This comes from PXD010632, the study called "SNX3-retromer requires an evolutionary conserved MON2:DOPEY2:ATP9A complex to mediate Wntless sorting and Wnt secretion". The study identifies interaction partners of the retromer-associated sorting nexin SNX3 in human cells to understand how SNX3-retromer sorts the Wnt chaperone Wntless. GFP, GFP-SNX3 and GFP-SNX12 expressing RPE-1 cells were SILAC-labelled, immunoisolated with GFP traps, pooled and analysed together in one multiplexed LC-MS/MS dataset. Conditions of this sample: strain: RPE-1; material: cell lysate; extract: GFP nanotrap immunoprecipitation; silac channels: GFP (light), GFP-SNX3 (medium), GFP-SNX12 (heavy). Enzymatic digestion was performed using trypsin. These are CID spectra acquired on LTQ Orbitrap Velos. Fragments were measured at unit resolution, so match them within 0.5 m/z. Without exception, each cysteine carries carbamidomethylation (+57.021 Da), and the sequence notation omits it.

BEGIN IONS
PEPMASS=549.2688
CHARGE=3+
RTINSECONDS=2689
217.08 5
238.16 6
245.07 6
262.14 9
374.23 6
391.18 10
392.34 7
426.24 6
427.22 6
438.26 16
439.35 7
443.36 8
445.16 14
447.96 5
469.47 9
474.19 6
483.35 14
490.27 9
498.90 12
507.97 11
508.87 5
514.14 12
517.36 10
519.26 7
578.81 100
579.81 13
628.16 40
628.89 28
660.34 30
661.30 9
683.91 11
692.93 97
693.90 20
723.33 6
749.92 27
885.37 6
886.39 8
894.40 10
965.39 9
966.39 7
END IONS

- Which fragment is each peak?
  723.33,y6
886.39,y7 +Y
507.97,y8^2 +Q
578.81,y10^2 +AA
692.93,y12^2 +EV
749.92,y13^2 +N
262.14,b2 +FN
391.18,b3 +E
490.27,b4 +V
238.16,y2-H2O
498.90,y8-H2O^2
683.91,y12-H2O^2
245.07,b2-NH3
628.16,b11^2 or y11^2

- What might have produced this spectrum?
  FNEVAAQYSEDK(+8)AR(+10) [99%]

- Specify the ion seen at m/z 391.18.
  Ion b3 is the peak at m/z 391.18: the first 3 residues (FNE), charge 1+.